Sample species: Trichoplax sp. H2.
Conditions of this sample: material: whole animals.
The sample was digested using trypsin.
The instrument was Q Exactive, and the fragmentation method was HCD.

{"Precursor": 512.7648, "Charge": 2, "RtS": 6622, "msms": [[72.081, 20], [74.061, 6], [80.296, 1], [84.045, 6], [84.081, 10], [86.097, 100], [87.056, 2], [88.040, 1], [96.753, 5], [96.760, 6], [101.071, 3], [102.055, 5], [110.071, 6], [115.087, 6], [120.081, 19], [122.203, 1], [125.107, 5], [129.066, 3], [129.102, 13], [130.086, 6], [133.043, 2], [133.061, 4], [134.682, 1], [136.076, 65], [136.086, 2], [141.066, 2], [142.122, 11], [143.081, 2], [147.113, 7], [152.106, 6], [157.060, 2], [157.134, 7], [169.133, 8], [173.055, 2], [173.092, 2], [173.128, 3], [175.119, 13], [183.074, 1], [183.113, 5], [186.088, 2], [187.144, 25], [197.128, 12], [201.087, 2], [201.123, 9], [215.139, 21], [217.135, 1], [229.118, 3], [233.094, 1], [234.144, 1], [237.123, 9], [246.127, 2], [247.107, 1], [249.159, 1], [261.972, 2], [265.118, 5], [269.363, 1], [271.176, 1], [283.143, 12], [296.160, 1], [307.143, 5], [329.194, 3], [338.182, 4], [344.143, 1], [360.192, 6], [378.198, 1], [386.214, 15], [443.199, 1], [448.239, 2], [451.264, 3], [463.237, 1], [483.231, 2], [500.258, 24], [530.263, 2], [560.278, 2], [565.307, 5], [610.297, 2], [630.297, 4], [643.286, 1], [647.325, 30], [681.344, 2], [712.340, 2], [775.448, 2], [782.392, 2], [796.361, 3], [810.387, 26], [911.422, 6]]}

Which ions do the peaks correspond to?
y1+ 175.119; y3+ 329.194; y4+ 386.214; y5+ 500.258; y6+ 647.325; y7+ 810.387; b2+ 215.139; b3+ 378.198; y5-NH3+ 483.231; y6-NH3+ 630.297; b2-H2O+ 197.128; b3-H2O+ 360.192; a2+ 187.144; TY-CO internal 237.123; TY-H2O internal 247.107; TY internal 265.118; imm(T) 74.061; imm(L/I) 86.097; imm(N) 87.056; imm(F) 120.081; imm(Y) 136.076

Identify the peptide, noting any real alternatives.
LTYFNGPGR (confident)